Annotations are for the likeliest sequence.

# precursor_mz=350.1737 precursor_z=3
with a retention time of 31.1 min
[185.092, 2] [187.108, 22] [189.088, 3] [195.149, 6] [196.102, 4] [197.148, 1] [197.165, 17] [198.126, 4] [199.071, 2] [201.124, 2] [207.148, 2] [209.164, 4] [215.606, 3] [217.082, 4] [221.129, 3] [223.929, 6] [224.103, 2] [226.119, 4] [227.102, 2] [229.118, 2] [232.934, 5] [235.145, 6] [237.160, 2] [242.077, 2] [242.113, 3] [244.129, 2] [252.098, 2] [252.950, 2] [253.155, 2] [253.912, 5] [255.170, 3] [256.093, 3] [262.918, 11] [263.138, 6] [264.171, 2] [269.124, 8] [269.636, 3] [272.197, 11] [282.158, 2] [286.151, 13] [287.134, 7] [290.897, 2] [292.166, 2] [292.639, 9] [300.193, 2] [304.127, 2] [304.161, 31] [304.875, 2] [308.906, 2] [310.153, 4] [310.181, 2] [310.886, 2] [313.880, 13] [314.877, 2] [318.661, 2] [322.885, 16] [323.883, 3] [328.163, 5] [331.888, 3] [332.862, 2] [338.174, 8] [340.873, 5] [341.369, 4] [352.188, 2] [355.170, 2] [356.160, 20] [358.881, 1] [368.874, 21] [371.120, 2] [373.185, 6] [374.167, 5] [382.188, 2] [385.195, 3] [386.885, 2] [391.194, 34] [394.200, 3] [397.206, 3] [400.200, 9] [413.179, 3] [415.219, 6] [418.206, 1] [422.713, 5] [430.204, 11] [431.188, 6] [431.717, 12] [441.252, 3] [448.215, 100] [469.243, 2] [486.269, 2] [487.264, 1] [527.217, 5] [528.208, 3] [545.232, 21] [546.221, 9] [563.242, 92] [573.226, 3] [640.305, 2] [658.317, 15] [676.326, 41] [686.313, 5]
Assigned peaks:
| m/z | ion |
|---|---|
| 189.088 | int SE-CO |
| 196.102 | y3(2+) |
| 199.071 | int SE-H2O |
| 201.124 | int ID-CO |
| 215.606 | y4-H2O(2+) |
| 217.082 | int SE |
| 229.118 | int ID |
| 272.197 | int K(+58.01)I-CO |
| 286.151 | y2-H2O |
| 287.134 | y2-NH3 |
| 292.639 | b4-NH3(2+) |
| 300.193 | int K(+58.01)I |
| 304.161 | y2 |
| 356.160 | b2-NH3 |
| 373.185 | b2 |
| 374.167 | y3-NH3 |
| 391.194 | y3 |
| 415.219 | int K(+58.01)ID |
| 422.713 | y7-H2O(2+) |
| 430.204 | y4-H2O |
| 431.188 | y4-NH3 |
| 431.717 | y7(2+) |
| 448.215 | y4 |
| 469.243 | b3-NH3 |
| 486.269 | b3 |
| 545.232 | y5-H2O |
| 546.221 | y5-NH3 |
| 563.242 | y5 |
| 640.305 | b5-H2O |
| 658.317 | b5 |
| 676.326 | y6 |
Candidate sequences:
#1 WK(+58.01)IDGSER (medium)

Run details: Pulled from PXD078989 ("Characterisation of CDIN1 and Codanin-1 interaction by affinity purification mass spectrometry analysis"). Sample organism: Homo sapiens. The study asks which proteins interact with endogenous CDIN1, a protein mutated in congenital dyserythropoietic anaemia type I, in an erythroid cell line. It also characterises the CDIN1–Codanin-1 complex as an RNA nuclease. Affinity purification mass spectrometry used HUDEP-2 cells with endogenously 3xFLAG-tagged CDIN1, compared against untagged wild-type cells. FLAG-M2 magnetic bead immunoprecipitation; on-bead urea denaturation, TCEP reduction, chloroacetamide alkylation, LysC/trypsin digestion, C18 stage tip cleanup (SP3 for detergent-containing samples); LC-MS/MS on Q Exactive. Sample conditions: strain: HUDEP-2. Cleavage enzyme: trypsin. Recorded with HCD fragmentation (instrument: Q Exactive).